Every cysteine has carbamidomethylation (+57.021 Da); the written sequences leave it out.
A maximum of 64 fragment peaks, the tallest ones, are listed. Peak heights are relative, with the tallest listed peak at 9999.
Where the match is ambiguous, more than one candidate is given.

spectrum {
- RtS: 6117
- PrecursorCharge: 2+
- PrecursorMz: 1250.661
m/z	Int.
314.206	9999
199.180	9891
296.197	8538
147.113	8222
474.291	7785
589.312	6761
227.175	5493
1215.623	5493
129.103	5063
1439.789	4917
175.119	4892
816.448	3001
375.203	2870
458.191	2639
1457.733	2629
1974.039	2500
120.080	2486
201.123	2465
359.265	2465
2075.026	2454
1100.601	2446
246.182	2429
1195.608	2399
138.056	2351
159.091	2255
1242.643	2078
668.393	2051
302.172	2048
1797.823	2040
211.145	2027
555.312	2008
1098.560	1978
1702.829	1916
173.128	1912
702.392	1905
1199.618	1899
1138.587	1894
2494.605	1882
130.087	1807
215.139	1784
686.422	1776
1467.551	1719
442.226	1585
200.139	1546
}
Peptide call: LISLTSALDENKDGNINIDDLVK
Confidence: 99%
Monoisotopic mass: 2499.3068 Da | From protein: Mitochondrial proton/calcium exchanger protein (Letm1, Q5XIN6) | Neutral mass: 2499.307 Da | Order taken from the database: L4-A7, L8-K12, N15-I16
Assignments: 129.103 is y1-H2O+, 130.087 is y1-NH3+, 147.113 is y1+, 173.128 is internal IS-CO, 199.180 is a2+, 201.123 is internal IS, 215.139 is internal LT, 227.175 is b2+, 246.182 is y2+, 296.197 is b3-H2O+, 302.172 is internal SLT, 314.206 is b3+, 359.265 is y3+, 458.191 is internal NIDD, 474.291 is y4+, 589.312 is y5+, 668.393 is b7-H2O+, 686.422 is b7+, 702.392 is y6+, 816.448 is y7+, 1100.601 is y10+, 1215.623 is y11+, 1457.733 is b14+

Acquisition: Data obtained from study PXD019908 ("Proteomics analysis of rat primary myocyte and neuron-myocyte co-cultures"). This one is from Rattus norvegicus. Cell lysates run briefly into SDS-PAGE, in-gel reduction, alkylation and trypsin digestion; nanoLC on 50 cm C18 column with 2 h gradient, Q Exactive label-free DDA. Sample conditions: material: neonatal cardiomyocyte and sympathetic neuron co-culture cells; treatment: co-culture with sympathetic stellate neurons. The peptides result from digestion with trypsin. Tandem mass spectra were obtained on Q Exactive.